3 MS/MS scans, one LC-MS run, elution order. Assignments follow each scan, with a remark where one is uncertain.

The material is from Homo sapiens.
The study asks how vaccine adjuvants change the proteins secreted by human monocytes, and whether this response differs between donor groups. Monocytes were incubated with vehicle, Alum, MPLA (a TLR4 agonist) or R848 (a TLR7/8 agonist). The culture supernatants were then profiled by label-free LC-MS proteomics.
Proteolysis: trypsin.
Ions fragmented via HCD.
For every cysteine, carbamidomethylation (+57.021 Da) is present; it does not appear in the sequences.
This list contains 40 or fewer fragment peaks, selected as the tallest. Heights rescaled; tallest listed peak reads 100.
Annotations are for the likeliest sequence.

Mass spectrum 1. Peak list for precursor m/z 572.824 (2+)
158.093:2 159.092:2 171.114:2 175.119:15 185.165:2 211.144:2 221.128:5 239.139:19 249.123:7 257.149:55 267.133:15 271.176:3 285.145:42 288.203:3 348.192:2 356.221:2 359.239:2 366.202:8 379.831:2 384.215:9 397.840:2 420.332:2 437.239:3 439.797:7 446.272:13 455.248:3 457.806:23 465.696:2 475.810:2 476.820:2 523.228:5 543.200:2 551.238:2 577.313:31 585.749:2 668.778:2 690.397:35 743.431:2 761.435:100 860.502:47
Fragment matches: 158.093 y1-NH3; 171.114 VA internal; 175.119 y1; 257.149 a2; 267.133 b2-H2O; 271.176 y2-NH3; 285.145 b2; 288.203 y2; 356.221 a3; 359.239 y3; 366.202 b3-H2O; 384.215 b3; 437.239 b4-H2O; 446.272 y4; 455.248 b4; 577.313 y5; 690.397 y6; 743.431 y7-H2O; 761.435 y7; 860.502 y8
Candidates:
- [+42.0106]-ELVALMSAIR (0.99)
Calculated mass: 1143.6322 Da; Share of listed intensity explained: 81%

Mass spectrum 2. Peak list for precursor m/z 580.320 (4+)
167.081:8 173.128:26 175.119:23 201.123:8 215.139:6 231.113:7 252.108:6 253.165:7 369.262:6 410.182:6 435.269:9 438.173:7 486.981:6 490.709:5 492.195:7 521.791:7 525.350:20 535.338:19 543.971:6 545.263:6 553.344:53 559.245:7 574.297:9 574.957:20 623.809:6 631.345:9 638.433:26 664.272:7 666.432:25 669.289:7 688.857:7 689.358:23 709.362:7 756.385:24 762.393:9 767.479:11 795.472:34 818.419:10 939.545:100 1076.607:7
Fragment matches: 173.128 SI-CO internal; 175.119 y1; 201.123 SI internal; 252.108 NH internal; 253.165 b2-NH3; 369.262 b3; 435.269 y3; 438.173 N[+0.9840]ANH internal; 525.350 a5; 535.338 b5-H2O; 553.344 b5; 631.345 y10 2+; 638.433 a6; 666.432 b6; 688.857 y11 2+; 762.393 y12 2+; 767.479 a7; 795.472 b7; 939.545 y7; 1076.607 y8
Candidates:
- IRVPSIEFN[+0.9840]ANHPFLFFIR (0.75)
- IRVPSIEFNANHPFLFFIR selected as M+1 (0.05)
- IRVPSIEFNAN[+0.9840]HPFLFFIR (0.05)

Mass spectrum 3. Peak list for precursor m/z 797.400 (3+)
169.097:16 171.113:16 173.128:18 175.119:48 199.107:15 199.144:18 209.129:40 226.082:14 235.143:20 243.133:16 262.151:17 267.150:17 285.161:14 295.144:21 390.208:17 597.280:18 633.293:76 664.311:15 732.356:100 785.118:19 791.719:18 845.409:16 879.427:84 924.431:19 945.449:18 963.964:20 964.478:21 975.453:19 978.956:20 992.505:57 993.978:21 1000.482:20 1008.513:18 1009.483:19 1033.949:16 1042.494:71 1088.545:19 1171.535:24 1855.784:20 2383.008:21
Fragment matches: 171.113 GL internal; 175.119 y1; 243.133 LE internal; 262.151 y2; 267.150 a2; 295.144 b2; 390.208 y3; 633.293 y5; 732.356 y6; 879.427 y7; 975.453 b9-NH3; 1042.494 y8; 1088.545 b10-NH3; 1171.535 y9
Candidates:
- FFVLNNEAGLLEYFVNEQSR selected as M+1 (0.90)
Calculated mass: 2388.1750 Da; Share of listed intensity explained: 51%